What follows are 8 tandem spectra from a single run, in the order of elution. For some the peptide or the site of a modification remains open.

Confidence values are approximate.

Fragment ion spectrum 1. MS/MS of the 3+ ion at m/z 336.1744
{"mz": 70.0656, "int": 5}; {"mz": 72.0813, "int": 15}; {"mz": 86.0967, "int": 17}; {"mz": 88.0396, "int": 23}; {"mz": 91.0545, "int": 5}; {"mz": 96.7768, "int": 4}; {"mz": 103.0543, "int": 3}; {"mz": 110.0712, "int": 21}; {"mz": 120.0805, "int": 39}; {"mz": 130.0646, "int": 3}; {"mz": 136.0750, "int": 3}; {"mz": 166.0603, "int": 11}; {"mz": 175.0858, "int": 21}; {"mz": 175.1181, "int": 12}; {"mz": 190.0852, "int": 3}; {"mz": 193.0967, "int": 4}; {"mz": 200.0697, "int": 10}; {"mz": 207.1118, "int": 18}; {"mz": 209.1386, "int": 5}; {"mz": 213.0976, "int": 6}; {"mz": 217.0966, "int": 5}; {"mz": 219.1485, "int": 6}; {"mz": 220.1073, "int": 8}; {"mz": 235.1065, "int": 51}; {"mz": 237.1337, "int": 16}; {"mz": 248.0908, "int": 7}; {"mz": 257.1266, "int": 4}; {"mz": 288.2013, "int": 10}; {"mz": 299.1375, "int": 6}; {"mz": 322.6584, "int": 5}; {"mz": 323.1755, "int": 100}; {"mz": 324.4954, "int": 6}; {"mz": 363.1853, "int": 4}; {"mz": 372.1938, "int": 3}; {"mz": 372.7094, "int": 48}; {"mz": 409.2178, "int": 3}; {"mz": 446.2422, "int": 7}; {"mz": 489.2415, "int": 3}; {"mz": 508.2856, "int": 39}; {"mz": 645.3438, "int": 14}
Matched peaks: -
Proposed peptides: none found
Measured neutral mass: 1005.501 Da

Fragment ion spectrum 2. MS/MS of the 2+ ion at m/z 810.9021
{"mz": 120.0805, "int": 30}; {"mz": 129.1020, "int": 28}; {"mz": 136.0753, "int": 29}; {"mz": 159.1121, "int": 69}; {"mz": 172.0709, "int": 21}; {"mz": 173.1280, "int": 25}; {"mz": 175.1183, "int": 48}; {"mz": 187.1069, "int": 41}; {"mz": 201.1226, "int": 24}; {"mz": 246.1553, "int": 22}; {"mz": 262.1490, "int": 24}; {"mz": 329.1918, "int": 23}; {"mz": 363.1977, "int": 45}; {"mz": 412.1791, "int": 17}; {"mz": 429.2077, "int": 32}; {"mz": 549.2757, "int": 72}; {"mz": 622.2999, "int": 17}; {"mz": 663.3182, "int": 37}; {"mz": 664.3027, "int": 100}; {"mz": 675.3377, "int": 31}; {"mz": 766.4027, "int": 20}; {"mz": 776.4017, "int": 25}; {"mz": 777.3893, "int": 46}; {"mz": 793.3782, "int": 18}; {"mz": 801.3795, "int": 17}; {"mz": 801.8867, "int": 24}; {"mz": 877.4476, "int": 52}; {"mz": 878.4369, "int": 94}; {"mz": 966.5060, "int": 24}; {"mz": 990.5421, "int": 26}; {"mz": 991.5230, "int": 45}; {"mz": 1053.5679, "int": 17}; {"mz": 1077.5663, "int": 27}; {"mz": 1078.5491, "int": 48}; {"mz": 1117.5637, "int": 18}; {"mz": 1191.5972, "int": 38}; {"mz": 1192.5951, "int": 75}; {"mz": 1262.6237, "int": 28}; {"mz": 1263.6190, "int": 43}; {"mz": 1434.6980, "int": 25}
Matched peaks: 175.12 (y1 +R), 262.15 (y2 +S), 363.20 (y3 +T), 549.28 (y4 +W), 664.30 (y5 +N[Deamidated]), 777.39 (y6 +I), 878.44 (y7 +T), 991.52 (y8 +L), 1078.55 (y9 +S), 1192.60 (y10 +N), 1263.62 (y11 +A), 1434.70 (y13 +GN), 187.11 (b2 +SV), 429.21 (b5 +GNA), 412.18 (b5-17), 159.11 (a2), 801.89 (prec-18^2), 172.07 (internal GN), 173.13 (internal SL-28), 201.12 (internal SL)
Proposed peptides: {"SVGNANSLTIN[Deamidated]WTSR": "fairly confident", "SVGNAN[Deamidated]SLTINWTSR": "doubtful"}
Modified residues: deamidation on N11; Precursor error: -0.4 ppm; Share of listed intensity explained: 64%; Bond coverage: 12 of 14; Measured neutral mass: 1619.790 Da

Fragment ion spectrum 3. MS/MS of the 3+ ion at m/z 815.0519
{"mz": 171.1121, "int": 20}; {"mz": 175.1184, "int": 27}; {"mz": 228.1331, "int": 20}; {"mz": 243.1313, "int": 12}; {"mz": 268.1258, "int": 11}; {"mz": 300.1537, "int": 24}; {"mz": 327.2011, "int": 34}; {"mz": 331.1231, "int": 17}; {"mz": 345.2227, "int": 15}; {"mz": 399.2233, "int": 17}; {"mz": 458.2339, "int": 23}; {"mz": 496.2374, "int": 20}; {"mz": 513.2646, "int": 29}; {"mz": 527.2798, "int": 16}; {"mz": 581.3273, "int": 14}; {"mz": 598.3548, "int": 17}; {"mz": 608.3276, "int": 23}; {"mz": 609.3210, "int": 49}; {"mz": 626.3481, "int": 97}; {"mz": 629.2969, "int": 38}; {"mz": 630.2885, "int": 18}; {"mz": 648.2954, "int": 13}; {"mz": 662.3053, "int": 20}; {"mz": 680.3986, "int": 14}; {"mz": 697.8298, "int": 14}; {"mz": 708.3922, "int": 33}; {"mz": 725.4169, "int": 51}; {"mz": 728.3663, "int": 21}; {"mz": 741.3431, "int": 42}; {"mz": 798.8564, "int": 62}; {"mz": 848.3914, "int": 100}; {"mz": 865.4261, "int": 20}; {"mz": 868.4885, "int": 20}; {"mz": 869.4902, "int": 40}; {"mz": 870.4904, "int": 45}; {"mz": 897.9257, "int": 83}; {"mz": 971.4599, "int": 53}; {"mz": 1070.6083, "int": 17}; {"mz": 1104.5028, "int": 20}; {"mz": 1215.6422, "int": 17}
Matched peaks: 175.12 (y1 +R), 458.23 (y4 +PAD), 629.30 (y6 +GN), 728.37 (y7 +V), 865.43 (y8 +H), 662.31 (y13^2), 697.83 (y14^2 +A), 741.34 (y15^2 +S), 798.86 (y16^2 +D), 848.39 (y17^2 +V), 897.93 (y18^2 +V), 971.46 (y19^2 +F), 171.11 (b2 +GL), 648.30 (b6), 630.29 (b6-18), 331.12 (internal SDQ)
Proposed peptides: {"GLSDQFVVDSAGTGGWHVGNPADR as its M+1 isotope": "confident"}
Modified residues: none; Share of listed intensity explained: 46%; Bond coverage: 13 of 23; Measured neutral mass: 2442.134 Da (M+1 peak)

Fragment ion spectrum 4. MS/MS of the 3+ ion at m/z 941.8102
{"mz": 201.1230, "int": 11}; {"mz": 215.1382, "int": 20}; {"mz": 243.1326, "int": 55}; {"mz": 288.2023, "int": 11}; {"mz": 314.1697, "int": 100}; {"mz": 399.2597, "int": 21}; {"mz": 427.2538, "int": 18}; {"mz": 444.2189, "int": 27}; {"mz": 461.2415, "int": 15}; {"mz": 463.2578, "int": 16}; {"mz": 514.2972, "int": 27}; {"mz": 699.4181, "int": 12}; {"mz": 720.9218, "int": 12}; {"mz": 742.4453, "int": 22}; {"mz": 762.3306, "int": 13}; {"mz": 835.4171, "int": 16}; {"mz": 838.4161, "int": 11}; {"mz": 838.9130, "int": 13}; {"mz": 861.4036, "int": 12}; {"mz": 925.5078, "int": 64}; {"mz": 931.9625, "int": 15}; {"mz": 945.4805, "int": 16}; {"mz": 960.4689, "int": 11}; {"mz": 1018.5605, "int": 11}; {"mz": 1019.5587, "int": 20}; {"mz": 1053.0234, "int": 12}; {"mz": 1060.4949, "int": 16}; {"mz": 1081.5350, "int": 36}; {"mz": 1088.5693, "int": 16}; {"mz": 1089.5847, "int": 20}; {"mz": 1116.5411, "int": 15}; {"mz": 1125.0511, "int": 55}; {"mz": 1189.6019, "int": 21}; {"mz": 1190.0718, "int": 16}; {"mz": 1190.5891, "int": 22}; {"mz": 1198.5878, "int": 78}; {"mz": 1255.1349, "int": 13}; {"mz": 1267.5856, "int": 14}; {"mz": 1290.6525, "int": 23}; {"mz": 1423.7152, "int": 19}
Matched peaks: 288.20 (y2 +LR), 514.30 (y4 +PE), 699.42 (y6 +GK), 925.51 (y8 +PE), 463.26 (y8^2), 1088.57 (y9 +Y), 838.42 (y15^2), 945.48 (y17^2 +TL), 1053.02 (y19^2 +SQ), 1081.54 (y20^2 +G), 1125.05 (y21^2 +S), 1198.59 (y22^2 +F), 1255.13 (y23^2 +I), 1290.65 (y24^2 +A), 243.13 (b2 +IE), 314.17 (b3 +A), 427.25 (b4 +I), 1116.54 (y21-17^2), 1190.07 (y22-17^2), 215.14 (a2), 399.26 (a4), 461.24 (internal EAIF), 838.91 (y15^2 iso1)
Proposed peptides: {"IEAIFSGSQTLNGSDLTYPEGKPELR as its M+1 isotope": "confident"}
Modified residues: none; Share of listed intensity explained: 70%; Bond coverage: 13 of 25; Measured neutral mass: 2822.409 Da (M+1 peak)

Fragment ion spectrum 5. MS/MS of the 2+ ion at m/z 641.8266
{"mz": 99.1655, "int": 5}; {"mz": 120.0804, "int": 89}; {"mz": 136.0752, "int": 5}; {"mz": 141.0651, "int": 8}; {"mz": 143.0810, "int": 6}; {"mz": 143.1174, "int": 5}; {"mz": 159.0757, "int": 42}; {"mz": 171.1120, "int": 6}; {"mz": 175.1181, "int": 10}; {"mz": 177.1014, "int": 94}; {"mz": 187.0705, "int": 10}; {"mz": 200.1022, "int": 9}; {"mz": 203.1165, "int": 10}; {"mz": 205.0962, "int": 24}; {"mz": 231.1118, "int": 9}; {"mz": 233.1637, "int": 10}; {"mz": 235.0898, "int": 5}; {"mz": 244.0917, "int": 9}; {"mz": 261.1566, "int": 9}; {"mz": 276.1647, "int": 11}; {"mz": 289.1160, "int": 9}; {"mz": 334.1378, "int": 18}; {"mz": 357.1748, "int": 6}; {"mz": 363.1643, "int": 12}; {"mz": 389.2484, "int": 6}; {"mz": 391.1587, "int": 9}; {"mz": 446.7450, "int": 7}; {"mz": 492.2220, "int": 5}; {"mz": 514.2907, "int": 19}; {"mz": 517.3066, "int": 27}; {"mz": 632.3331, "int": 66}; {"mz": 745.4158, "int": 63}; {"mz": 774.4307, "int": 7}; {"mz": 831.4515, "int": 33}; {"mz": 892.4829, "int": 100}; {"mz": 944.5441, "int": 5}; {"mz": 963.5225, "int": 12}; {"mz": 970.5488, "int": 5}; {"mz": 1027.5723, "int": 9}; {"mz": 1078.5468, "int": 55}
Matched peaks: 175.12 (y1 +R), 276.16 (y2 +T), 389.25 (y3 +I), 517.31 (y4 +Q), 632.33 (y5 +D), 745.42 (y6 +I), 892.48 (y7 +F), 446.75 (y7^2), 963.52 (y8 +A), 1078.55 (y9 +N[Deamidated]), 205.10 (b2 +GF), 391.16 (b4 +N[Deamidated]A), 177.10 (a2), 363.16 (a4), 159.08 (internal N[Deamidated]A-28), 187.07 (internal N[Deamidated]A), 233.16 (internal FI-28), 244.09 (internal DQ), 261.16 (internal FI), 334.14 (internal FN[Deamidated]A), 357.17 (internal IDQ), 120.08 (imm. F)
Proposed peptides: {"GFN[Deamidated]AFIDQITR": "confident"}
Modified residues: deamidation on N3; Precursor error: +2.6 ppm; Share of listed intensity explained: 81%; Bond coverage: 9 of 10; Measured neutral mass: 1281.639 Da

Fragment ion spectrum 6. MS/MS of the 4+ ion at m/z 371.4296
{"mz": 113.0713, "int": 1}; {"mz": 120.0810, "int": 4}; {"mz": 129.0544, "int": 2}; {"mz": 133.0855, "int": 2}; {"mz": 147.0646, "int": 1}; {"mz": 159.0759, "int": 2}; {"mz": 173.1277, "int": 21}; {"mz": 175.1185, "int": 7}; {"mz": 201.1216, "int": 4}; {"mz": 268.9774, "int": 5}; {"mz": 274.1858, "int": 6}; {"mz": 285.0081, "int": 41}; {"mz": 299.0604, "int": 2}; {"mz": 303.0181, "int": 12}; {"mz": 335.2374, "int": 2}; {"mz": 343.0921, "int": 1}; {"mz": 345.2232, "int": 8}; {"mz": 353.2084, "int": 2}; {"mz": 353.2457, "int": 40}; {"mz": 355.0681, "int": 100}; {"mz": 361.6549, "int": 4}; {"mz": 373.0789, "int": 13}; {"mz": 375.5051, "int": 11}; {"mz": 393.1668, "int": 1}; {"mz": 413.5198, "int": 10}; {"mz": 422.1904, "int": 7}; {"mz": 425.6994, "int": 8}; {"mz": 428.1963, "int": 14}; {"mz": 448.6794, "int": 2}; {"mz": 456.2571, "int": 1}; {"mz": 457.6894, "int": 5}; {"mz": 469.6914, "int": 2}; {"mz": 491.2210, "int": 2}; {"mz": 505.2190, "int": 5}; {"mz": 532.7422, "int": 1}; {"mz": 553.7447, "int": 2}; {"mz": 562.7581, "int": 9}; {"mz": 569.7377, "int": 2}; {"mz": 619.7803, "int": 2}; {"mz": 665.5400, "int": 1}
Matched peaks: 175.12 (y1 +R), 274.19 (y2 +V), 345.22 (y3 +A), 457.69 (y8^2), 562.76 (y10^2 +PL), 201.12 (b2 +SL), 456.26 (y4-18), 448.68 (y8-18^2), 505.22 (y9-18^2), 553.74 (y10-18^2), 173.13 (a2)
Proposed peptides: {"SLGTPLEAMAEAVR + a calcium ion in place of two protons (+37.947 Da) (site open)": "tentative"}
Measured neutral mass: 1481.689 Da

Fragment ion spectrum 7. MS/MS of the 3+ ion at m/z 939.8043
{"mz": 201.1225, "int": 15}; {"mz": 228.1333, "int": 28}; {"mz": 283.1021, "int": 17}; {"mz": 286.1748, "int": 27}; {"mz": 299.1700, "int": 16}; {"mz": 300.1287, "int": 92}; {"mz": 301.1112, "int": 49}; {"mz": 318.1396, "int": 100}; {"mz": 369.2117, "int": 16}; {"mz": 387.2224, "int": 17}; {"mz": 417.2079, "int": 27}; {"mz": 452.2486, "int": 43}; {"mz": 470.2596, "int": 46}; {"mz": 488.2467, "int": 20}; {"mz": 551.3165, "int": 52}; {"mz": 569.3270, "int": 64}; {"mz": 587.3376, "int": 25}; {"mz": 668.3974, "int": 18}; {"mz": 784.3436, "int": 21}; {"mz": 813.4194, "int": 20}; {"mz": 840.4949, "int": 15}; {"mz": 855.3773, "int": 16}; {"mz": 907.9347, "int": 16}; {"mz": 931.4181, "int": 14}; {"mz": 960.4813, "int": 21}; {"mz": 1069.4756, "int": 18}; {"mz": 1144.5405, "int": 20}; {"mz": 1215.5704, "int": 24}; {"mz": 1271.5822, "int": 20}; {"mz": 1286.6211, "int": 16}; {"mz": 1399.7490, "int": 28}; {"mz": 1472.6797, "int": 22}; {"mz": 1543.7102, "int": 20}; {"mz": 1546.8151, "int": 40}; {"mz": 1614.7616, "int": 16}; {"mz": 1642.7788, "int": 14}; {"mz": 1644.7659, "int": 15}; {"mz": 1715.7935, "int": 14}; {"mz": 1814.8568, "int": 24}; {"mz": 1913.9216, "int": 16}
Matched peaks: 318.14 (y3 +QGN), 417.21 (y4 +V), 488.25 (y5 +A), 1271.58 (y12), 286.17 (b3 +SVV), 387.22 (b4 +T), 587.34 (b6 +TV), 1399.75 (b15), 1546.82 (b16 +F), 300.13 (y3-18), 301.11 (y3-17), 369.21 (b4-18), 470.26 (b5-18), 569.33 (b6-18), 668.40 (b7-18), 201.12 (internal VT), 228.13 (internal VQ), 299.17 (internal AVQ)
Proposed peptides: {"SVVTTVVTAADAAGRFPSQNDLEAVQGN": "fairly confident"}
Modified residues: none; Precursor error: -1.1 ppm; Share of listed intensity explained: 59%; Bond coverage: 8 of 27; Measured neutral mass: 2816.391 Da

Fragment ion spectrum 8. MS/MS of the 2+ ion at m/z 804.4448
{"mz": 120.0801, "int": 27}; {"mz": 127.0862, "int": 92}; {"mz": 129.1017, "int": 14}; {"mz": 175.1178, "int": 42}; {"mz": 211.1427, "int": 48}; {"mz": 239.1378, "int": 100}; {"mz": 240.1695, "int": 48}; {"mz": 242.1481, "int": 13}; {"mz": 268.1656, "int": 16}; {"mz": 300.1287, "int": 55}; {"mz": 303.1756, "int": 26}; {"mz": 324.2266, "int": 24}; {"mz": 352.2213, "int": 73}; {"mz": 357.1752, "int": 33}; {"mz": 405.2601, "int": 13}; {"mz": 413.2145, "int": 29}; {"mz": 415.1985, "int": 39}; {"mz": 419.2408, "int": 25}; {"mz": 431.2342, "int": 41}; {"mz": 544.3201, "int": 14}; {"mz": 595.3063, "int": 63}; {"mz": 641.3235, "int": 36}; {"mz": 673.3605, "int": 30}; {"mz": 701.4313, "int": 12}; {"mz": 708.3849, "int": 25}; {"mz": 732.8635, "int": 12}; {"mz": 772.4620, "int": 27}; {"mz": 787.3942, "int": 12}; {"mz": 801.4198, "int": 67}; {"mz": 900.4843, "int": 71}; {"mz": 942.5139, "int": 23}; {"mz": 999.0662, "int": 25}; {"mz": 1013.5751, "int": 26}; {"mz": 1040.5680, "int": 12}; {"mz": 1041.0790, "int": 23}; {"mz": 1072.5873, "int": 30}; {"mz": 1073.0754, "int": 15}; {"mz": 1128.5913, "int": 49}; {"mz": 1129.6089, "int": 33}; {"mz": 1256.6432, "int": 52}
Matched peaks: 175.12 (y1 +R), 303.18 (y2 +Q), 431.23 (y3 +Q), 544.32 (y4 +L), 673.36 (y5 +E), 801.42 (y6 +Q), 900.48 (y7 +V), 1013.58 (y8 +L), 1128.59 (y9 +D), 1256.64 (y10 +Q), 239.14 (b2 +[Formyl]-PL), 352.22 (b3 +L), 595.31 (b5 +QD), 708.38 (b6 +L), 211.14 (a2), 324.23 (a3), 242.15 (internal LQ), 357.18 (internal LQD)
Proposed peptides: {"[Formyl]-PLLQDLVQELQQR": "fairly confident"}
Modified residues: formylation on the N-terminus; Precursor error: +4.5 ppm; Share of listed intensity explained: 56%; Bond coverage: 11 of 12; Measured neutral mass: 1606.875 Da

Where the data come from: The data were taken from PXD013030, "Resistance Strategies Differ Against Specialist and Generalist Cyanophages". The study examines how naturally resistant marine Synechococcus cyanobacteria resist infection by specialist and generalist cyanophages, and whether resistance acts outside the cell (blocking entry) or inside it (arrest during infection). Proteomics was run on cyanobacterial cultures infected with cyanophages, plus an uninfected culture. Recorded for this sample: organism: Synechococcus; treatment: cyanophage infection. Digestion: trypsin. Spectra were acquired by HCD fragmentation; the instrument was Q Exactive.